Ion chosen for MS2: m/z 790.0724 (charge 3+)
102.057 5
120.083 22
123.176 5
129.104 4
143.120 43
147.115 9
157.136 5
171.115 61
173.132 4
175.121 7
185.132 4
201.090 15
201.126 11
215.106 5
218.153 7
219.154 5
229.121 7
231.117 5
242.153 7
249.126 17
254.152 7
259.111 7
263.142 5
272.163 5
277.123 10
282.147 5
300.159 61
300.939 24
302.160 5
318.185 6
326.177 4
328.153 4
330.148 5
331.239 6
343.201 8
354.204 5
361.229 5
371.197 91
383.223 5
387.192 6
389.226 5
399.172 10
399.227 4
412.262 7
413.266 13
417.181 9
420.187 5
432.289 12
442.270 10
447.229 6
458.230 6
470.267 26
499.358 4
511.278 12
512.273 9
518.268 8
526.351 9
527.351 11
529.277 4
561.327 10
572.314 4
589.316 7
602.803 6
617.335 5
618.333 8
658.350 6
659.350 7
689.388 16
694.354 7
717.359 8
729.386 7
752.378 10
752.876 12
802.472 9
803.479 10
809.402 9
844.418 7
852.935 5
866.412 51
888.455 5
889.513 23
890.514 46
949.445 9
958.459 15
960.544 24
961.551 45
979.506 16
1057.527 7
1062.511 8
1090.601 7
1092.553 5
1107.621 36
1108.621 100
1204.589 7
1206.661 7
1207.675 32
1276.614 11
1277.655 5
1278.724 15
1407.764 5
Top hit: ALGFSTDQEIVDLIGDNEYLR (good)
Chemical formula: C104H162N26O37
Monoisotopic mass: 2367.1594 Da
Precursor error: +15.2 ppm
Intensity explained: 14%
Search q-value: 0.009
Protein match: DNA-directed RNA polymerase subunit beta (rpoB, A0A1D2JV75)
Taxon: Brochothrix thermosphacta
Neutral mass: 2367.195 Da
Fragment annotation:
mz,ion
102.06,immonium E
120.08,immonium F
157.14,a2
175.12,y1
185.13,b2
242.15,b3
282.15,y4-NH3++
361.23,a4
389.23,b4
694.35,y5
809.40,y6
866.41,y7
949.45,b9
979.51,y8
1062.51,b10
1092.55,y9
1276.61,b12
Likely interfering peptide: AVEAVFASIQETLAK (2+, m/z 788.94): y1 147.12, b2 171.12, y2 218.15, b3 300.16, y3 331.24, b4 371.20, y4 432.29, b5 470.27, y5 561.33, b6 617.34, y6 689.39, y7 802.47, y8 889.51, y9 960.54, y10 1107.62

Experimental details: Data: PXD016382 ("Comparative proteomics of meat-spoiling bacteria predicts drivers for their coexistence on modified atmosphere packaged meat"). Experimental condition: material: bacterial cells; medium: meat simulation medium; time: exponential growth phase. Digested with trypsin. How were the spectra acquired? On Q Exactive HF-X, using HCD.